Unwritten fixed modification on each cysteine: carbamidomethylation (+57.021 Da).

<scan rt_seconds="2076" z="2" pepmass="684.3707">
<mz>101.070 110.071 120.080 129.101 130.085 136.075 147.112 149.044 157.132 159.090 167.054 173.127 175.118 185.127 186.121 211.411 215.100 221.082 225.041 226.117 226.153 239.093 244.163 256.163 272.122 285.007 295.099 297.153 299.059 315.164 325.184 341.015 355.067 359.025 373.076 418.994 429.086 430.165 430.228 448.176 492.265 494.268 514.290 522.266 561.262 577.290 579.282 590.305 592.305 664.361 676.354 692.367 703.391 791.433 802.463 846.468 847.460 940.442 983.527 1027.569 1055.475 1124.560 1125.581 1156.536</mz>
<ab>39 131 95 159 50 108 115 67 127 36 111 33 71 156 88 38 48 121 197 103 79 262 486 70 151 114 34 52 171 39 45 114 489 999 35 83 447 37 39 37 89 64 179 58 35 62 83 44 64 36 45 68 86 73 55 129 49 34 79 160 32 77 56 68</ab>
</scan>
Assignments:
  147.112 y1+ +K
  244.163 y2+ +P
  430.228 y4+ +GE
  577.290 y5+ +F
  676.354 y6+ +V
  846.468 y8+ +GI
  983.527 y9+ +H
  492.265 y9++
  592.305 y11++ +AE
  185.127 b2+ +AL
  256.163 b3+ +A
  522.266 b5+ +EH
  579.282 b6+ +G
  692.367 b7+ +I
  791.433 b8+ +V
  1124.560 b11+ +FGE
  129.101 y1-H2O+
  130.085 y1-NH3+
  226.153 y2-H2O+
  157.132 a2+
  494.268 a5+
  110.071 Imm-H
  120.080 Imm-F
Assignment: ALAEHGIVFGEPK [firm]
Modified residues: none
Elemental formula: C63H98N16O18
Precursor mass error: +1.7 ppm
Matched intensity: 32%
Backbone bonds with an ion: 10 of 12
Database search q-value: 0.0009
Neutral mass: 1366.727 Da
Residues whose order the peaks leave open: A1-L2, G10-E11

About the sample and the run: The proteins had been digested by trypsin. The instrument was Q Exactive HF-X.